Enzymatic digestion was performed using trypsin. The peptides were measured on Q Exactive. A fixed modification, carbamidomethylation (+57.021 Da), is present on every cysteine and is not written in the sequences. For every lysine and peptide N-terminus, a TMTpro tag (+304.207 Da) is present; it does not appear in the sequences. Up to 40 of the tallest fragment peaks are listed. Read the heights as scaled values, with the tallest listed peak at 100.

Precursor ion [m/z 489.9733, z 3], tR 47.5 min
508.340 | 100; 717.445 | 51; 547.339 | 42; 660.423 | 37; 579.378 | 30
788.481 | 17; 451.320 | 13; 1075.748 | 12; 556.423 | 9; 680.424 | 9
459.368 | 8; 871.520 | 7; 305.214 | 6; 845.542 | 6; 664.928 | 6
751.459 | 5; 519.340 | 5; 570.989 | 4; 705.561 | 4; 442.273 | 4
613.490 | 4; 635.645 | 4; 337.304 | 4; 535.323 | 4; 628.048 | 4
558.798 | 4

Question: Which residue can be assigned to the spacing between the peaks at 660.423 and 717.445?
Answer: That is a gap of 57.022, so it matches glycine (G) (residue mass 57.021).

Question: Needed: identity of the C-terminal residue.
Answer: It is lysine (K).

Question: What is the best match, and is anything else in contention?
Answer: ELIGATAGK
Est. probability: 0.99
Runners-up: n/a

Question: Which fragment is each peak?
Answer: 305.214 intact tag | 451.320 y1 | 508.340 y2 | 519.340 a2 | 547.339 b2 | 579.378 y3 | 660.423 b3 | 680.424 y4 | 717.445 b4 | 751.459 y5 | 788.481 b5 | 871.520 b6-H2O

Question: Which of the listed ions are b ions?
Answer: b2, b3, b4 and b5.

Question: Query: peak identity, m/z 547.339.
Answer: The signal at m/z 547.339 corresponds to b2, namely the first 2 residues (EL), charge 1+.

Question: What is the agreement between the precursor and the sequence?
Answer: The m/z calculates to 489.9724, so the error is +1.8 ppm.

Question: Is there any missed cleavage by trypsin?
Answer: None.